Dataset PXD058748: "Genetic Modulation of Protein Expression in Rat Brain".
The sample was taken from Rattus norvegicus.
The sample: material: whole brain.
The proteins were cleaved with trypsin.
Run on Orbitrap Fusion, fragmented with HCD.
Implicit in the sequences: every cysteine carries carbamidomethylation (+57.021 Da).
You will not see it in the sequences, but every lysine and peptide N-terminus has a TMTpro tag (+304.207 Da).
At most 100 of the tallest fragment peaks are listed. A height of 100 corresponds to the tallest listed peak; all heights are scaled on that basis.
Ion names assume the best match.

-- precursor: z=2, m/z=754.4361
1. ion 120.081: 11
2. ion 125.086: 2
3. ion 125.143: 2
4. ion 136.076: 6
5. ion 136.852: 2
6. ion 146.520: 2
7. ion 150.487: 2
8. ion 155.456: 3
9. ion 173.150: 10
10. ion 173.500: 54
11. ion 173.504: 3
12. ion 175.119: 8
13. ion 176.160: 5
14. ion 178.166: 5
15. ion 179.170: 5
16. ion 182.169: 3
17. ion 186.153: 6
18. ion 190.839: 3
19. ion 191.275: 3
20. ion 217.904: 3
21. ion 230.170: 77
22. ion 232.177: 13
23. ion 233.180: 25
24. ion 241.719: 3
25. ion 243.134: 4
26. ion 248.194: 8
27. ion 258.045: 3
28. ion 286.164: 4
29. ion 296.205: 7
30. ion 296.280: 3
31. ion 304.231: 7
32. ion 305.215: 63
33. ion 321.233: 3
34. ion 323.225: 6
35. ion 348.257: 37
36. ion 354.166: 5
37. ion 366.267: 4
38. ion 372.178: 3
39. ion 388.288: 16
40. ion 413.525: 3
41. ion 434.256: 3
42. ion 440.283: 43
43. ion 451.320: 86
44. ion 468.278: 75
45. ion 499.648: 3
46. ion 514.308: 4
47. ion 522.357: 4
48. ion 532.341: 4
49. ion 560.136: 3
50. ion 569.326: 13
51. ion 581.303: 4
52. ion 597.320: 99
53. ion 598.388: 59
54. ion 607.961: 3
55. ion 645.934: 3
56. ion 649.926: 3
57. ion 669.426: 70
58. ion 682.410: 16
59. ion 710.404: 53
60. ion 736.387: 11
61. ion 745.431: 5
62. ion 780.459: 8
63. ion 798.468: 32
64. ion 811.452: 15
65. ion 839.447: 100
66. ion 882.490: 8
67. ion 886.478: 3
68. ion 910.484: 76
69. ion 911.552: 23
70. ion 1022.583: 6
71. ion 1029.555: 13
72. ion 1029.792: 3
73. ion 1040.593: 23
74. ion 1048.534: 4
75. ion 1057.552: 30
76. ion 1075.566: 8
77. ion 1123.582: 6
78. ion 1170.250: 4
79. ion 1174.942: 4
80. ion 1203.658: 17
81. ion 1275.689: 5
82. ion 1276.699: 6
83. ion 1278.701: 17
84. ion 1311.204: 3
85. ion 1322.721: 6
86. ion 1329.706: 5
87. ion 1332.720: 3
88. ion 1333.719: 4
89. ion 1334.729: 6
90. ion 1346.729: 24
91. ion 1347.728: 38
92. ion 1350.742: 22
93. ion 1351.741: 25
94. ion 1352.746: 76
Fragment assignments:
* 120.081 = immonium F
* 136.076 = immonium Y
* 243.134 = internal EL
* 305.215 = whole tag
* 354.166 = internal ELE-H2O
* 372.178 = internal ELE
* 440.283 = a1+
* 451.320 = y1+
* 468.278 = b1+
* 569.326 = a2+
* 597.320 = b2+
* 598.388 = y2+
* 669.426 = y3+
* 682.410 = a3+
* 710.404 = b3+
* 745.431 = p-H2O++
* 780.459 = y4-H2O+
* 798.468 = y4+
* 811.452 = a4+
* 839.447 = b4+
* 882.490 = a5+
* 910.484 = b5+
* 911.552 = y5+
* 1022.583 = y6-H2O+
* 1029.555 = a6+
* 1040.593 = y6+
* 1057.552 = b6+
Assignment: YELEAFK
How sure: confident, 99%
Competing matches: n/a
Mods: only the fixed ones; Elemental formula: C59[13C]14H112N10[15N]4O19; Precursor mass error: -0.2 ppm; Share of listed intensity explained: 58%; Bond coverage: 6 of 6; Species: Rattus norvegicus; Neutral mass: 1506.858 Da; Stretches of unproven order: none